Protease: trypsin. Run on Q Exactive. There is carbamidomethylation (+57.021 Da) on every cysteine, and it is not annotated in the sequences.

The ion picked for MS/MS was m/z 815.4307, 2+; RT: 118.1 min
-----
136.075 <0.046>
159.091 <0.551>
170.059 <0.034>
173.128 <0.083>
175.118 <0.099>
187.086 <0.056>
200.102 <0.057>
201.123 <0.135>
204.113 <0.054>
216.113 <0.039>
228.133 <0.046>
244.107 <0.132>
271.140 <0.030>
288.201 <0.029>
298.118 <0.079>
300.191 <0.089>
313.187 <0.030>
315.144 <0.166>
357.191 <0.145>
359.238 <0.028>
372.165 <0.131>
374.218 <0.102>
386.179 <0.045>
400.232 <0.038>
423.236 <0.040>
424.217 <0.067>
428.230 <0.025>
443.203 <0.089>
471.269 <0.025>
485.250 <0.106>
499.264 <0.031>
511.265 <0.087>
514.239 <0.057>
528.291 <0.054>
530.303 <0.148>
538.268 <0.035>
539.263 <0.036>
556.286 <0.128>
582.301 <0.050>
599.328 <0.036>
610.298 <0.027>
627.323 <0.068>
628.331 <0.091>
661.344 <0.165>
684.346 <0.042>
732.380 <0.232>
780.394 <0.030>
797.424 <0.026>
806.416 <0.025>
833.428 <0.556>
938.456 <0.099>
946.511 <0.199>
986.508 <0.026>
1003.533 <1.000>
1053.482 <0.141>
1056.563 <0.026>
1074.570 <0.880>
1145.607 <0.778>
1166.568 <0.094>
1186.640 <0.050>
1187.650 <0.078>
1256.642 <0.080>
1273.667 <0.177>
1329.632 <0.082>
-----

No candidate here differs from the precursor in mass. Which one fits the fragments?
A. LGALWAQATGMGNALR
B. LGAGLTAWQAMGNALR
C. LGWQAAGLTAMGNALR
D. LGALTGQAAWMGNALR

Selected: C, LGWQAAGLTAMGNALR. b and y ions matched in the spectrum: 5 for A, 6 for B, 18 for C and 5 for D.

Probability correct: 99%
What each peak is:
ion	m/z
y1	175.12
y2	288.20
y3	359.24
y5	530.30
y6	661.34
y7	732.38
y8	833.43
y9	946.51
y10	1003.53
y11	1074.57
y12	1145.61
y13	1273.67
b3	357.19
b4	485.25
b5	556.29
b6	627.32
b7	684.35
b8	797.42
y10-NH3	986.51
y11-H2O	1056.56
y13-NH3	1256.64
y13-H2O 2+	628.33
b5-NH3	539.26
b6-NH3	610.30
a5	528.29
a6	599.33
parent-H2O 2+	806.42
int. QA	200.10
int. GW-CO	216.11
int. GW	244.11
int. QAA	271.14
int. AAGL	313.19
int. WQ	315.14
int. GWQ	372.17
int. WQA	386.18
int. GWQA	443.20
imm. W	159.09